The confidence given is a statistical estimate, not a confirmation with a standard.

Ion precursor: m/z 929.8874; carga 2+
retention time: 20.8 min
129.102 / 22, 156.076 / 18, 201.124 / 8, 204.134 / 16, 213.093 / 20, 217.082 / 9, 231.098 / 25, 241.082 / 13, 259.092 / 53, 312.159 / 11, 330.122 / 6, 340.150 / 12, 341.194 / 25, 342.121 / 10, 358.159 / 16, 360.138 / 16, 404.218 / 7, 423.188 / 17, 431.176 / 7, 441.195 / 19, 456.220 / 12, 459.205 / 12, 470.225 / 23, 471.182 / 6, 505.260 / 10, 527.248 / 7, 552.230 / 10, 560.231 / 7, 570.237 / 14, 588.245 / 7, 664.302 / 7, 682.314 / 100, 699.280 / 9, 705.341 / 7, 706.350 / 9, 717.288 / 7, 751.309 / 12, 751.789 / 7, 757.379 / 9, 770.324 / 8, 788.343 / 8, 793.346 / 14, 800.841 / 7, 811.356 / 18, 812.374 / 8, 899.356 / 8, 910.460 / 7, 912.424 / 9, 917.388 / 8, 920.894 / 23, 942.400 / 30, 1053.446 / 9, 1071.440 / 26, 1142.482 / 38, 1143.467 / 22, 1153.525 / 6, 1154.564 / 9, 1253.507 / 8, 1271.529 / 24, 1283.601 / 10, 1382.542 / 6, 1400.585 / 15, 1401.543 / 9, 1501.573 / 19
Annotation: y1 (156.076), internal-VT (201.124), a2 (231.098), b2-18 (241.082), b2 (259.092), b3-18 (340.150), y3 (341.194), b3 (358.159), internal-TEE (360.138), internal-TEEA (431.176), b4-18 (441.195), y4 (456.220), b4 (459.205), internal-PEDK (470.225), internal-PEDKG (527.248), b5-18 (570.237), b5 (588.245), y6-18 (664.302), y6 (682.314), b6-18 (699.280), b6 (717.288), y13^2 (751.309), b7-18 (770.324), b7 (788.343), y7-18 (793.346), y14^2 (800.841), y7 (811.356), b8-18 (899.356), b8 (917.388), prec-18^2 (920.894), y8 (942.400), y9-18 (1053.446), y9 (1071.440), y10 (1142.482), y11-18 (1253.507), y11 (1271.529), y12-18 (1382.542), y12 (1400.585)
Peptide call: EEVTEEAEMEPEDKGH, confident
Modifications: none
Monoisotopic mass: 1857.7575 Da
Mass error: +1.5 ppm
Source protein: Tubulin beta-1 chain (TUBB1, Q9H4B7)
Residues: 436-451
Organism: Homo sapiens

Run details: The sample analysed here came from Homo sapiens. Recorded for this sample: material: blood serum; clinical group: healthy; extract: endogenous peptides (below 10 kDa ultrafiltrate, C18 desalted). The peptides were analyzed without enzymatic digestion. Acquisition was done on Q Exactive HF.